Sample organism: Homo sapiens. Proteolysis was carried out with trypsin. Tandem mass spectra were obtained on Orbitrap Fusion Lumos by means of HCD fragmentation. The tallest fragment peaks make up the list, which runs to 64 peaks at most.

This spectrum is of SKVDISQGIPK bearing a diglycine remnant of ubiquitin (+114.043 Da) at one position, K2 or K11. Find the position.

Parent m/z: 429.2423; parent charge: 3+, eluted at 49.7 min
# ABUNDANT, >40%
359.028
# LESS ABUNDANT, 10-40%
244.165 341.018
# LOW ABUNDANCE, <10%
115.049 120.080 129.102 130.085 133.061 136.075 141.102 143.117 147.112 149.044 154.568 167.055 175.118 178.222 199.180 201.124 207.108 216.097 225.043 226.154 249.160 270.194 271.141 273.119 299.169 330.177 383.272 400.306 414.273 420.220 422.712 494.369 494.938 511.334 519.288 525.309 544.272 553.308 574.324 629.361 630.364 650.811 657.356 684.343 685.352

The peptide is SK(gg)VDISQGIPK, with the modification on K2. A modification at K2 accounts for y1 at 147.112, y2 at 244.165 and b4 at 544.272, whereas one at K11 does not.

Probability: 99%
Labelled peaks:
129.10 → y1-18
130.09 → y1-17
147.11 → y1
226.15 → y2-18
244.17 → y2
330.18 → b2
414.27 → y4
544.27 → b4
629.36 → y6
657.36 → b5